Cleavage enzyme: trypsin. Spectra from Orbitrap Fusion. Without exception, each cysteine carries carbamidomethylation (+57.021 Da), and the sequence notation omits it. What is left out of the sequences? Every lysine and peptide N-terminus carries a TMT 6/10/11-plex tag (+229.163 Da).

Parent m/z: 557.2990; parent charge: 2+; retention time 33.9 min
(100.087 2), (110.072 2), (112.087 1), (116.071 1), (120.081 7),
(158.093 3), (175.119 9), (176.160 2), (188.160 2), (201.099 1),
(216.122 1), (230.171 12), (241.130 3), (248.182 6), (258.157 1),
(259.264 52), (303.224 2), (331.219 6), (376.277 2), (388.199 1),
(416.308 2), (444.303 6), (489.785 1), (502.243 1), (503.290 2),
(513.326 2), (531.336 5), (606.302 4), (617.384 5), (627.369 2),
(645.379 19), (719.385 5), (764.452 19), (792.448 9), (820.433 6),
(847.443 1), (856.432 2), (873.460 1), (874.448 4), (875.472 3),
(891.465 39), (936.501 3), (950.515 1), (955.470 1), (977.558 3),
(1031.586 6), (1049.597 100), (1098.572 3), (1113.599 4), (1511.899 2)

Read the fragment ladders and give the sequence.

A precursor at m/z 557.2990 with charge 2+ means a neutral mass of 1112.583 Da.

Here is the b series, read from the N-terminus and starting from a proton (1.007):
b1 331.219: +330.212 = T with the terminal +229.16
b2 444.303: +113.084 = L/I
b3 531.336: +87.033 = S
b4 645.379: +114.043 = N
b5 792.448: +147.069 = F
From the last b ion to the whole peptide (MH+ - H2O): 303.13 = perhaps M(+15.99) + R (order unknown)

From these steps alone: TLSNF<gap 303.13>. I and L are not distinguished.

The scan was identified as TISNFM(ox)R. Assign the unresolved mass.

Gap 303.13 -> M(ox)R (303.137)
Peptide mass: 1112.585 Da (calculated).

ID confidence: 0.99
Assignments: a5+ (764.452); b4+ (645.379); whole tag (230.171); b5+ (792.448); y1+ (175.119); immonium F (120.081); b2+ (444.303); b1+ (331.219); b3+ (531.336); a4+ (617.384); y6-CH4SO+ (719.385); precursor+ (1113.599); y5-CH4SO+ (606.302); y1-NH3+ (158.093); b4-H2O+ (627.369); a1+ (303.224); b3-H2O+ (513.326); a2+ (416.308); y2-CH4SO+ (258.157); immonium R-NH3 (112.087)